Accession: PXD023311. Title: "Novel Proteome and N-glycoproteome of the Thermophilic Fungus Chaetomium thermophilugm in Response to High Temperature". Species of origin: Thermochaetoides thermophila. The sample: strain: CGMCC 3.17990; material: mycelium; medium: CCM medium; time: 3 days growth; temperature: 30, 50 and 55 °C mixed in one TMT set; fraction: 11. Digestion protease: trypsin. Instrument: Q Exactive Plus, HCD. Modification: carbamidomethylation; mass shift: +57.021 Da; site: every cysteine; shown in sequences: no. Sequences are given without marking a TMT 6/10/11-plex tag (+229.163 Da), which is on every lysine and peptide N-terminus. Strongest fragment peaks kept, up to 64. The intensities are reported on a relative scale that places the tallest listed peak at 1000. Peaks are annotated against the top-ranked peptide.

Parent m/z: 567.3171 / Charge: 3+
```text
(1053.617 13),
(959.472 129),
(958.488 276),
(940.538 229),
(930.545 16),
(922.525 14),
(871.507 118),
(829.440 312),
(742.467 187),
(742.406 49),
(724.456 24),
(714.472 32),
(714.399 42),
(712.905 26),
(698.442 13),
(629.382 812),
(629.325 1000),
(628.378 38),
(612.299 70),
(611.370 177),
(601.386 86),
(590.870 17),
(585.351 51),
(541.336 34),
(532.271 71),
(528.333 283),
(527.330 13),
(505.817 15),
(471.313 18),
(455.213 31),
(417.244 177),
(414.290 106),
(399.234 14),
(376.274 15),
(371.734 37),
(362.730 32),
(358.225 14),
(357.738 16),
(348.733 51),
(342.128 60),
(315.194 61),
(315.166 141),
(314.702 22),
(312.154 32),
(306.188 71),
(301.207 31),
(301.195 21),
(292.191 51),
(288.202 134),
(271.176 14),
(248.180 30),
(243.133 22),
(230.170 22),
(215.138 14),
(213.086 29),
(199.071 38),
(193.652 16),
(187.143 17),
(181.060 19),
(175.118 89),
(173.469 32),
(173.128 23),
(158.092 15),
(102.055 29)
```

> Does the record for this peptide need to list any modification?
Negative.

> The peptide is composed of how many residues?
A total of 13 residues.

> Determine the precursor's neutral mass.
1698.929 Da, the result of (m/z minus 1.00728) times 3.

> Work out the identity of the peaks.
y1	175.118
y2	288.202
y3	417.244
y4	532.271
y5	629.325
y5++	315.166
y6	742.406
y7	829.440
y8	958.488
b1	301.207
b2	414.290
b3	528.333
b4	629.382
b5	742.467
b6	871.507
y1-NH3	158.092
y2-NH3	271.176
y3-H2O	399.234
y5-NH3	612.299
b4-H2O	611.370
b5-H2O	724.456
b8-H2O	1053.617
a4	601.386
a5	714.472
int TL-CO	187.143
int PD	213.086
int TL	215.138
int LE	243.133
int PDE	342.128
int LPDE	455.213
immonium E	102.055
cleaved tag	230.170

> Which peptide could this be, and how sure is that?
{"AINTLESLPDELR": 0.99}

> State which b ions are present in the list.
b1, b2, b3, b4, b5 and b6.